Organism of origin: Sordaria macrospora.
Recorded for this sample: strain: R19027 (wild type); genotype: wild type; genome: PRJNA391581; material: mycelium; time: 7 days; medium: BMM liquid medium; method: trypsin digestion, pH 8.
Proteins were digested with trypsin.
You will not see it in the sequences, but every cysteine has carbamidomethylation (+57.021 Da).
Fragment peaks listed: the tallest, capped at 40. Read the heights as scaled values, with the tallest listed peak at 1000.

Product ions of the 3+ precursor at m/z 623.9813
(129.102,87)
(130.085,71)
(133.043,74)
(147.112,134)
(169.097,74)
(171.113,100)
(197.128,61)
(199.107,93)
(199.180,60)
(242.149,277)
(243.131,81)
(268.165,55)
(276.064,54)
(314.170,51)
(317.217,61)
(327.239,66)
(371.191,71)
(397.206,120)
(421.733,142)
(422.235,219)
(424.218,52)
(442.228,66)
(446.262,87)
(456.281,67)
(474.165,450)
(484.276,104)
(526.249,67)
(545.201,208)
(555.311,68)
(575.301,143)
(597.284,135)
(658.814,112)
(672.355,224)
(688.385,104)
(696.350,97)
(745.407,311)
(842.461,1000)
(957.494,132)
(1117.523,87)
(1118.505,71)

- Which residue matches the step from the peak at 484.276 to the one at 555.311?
  Observed difference: 71.035. Matching residue: alanine (A). Residue mass: 71.037.

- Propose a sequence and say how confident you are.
  AGLLEAPTCDPGLEEAVK, very strong

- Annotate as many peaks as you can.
  y1-H2O 129.102; y1-NH3 130.085; immonium C(cam) 133.043; y1 147.112; int. AP 169.097; int. GL 171.113; int. PT 199.107; b3 242.149; int. LE 243.131; int. PGL 268.165; int. CD 276.064; int. LEA 314.170; y3 317.217; int. PGLE 397.206; y8^2 421.733; y4 446.262; a5 456.281; int. PTCD 474.165; b5 484.276; int. PGLEE 526.249; b6 555.311; y5 575.301; int. PGLEEA 597.284; y6 688.385; y7 745.407; y8 842.461; y9 957.494; y10 1117.523

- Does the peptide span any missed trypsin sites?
  Missed sites: 0.